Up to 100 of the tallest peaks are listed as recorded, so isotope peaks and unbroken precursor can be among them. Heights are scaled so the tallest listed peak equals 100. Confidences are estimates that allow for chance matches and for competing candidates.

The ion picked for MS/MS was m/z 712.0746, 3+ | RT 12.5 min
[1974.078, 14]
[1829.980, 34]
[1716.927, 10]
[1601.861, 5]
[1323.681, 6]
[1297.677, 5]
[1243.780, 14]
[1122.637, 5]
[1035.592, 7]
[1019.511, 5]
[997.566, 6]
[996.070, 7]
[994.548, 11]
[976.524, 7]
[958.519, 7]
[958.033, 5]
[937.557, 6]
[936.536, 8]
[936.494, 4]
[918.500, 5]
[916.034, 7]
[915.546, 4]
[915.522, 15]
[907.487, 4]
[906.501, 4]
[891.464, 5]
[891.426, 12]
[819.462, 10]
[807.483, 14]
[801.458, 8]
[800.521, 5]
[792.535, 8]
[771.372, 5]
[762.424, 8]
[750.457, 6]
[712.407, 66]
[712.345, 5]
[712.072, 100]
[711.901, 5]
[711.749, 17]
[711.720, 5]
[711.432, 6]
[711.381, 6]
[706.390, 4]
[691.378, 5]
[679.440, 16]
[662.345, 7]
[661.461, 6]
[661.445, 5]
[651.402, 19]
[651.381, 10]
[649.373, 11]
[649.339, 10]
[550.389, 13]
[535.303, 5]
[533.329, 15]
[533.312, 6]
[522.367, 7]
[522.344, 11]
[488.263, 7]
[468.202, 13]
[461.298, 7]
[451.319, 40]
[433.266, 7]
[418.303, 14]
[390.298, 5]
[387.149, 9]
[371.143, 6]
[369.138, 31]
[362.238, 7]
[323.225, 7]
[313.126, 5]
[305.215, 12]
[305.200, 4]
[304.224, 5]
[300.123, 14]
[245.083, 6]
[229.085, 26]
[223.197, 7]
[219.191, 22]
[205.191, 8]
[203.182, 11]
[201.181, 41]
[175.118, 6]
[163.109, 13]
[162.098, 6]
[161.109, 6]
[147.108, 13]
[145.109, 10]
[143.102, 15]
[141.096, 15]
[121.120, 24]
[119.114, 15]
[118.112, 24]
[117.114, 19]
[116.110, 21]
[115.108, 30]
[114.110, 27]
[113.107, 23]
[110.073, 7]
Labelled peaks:
y1 +K[iTRAQ8plex]: 451.319
y3 +PL: 661.461
y8: 1243.780
y11 +END: 1601.861
y11++: 801.458
y12 +D: 1716.927
b1 +[iTRAQ8plex]-I: 418.303
b2 +D: 533.329
b5 +END: 891.426
b6 +Q: 1019.511
y4-NH3: 800.521
a1: 390.298
prec-NH3+++: 706.390
whole tag: 305.215
reporter: 113.107
reporter: 114.110
reporter: 115.108
reporter: 116.110
reporter: 117.114
reporter: 118.112
reporter: 119.114
reporter: 121.120
First choice: [iTRAQ8plex]-IDENDQNLARPLK[iTRAQ8plex]
How sure: highly likely
Elemental formula: C78[13C]14H156N26[15N]2O29
Monoisotopic mass: 2133.2003 Da
Precursor mass error: +0.8 ppm
Share of listed intensity explained: 27%
Backbone bonds with an ion: 6 of 12
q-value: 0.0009
From protein: spermidine synthase (Ahy_A05g025310, A0A445D8G8)
Residues: 298-310
Precursor neutral mass: 2133.202 Da
Residues whose order the peaks leave open: E3-D5, N7-R10, P11-L12

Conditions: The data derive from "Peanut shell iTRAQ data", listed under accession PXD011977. Species: Arachis hypogaea. Experimental condition: run type: fraction series; material: shell; extract: high-pH reversed-phase peptide fraction; itraq channels: mixed treatment conditions. The sample was digested using trypsin. Spectra were acquired on TripleTOF 5600.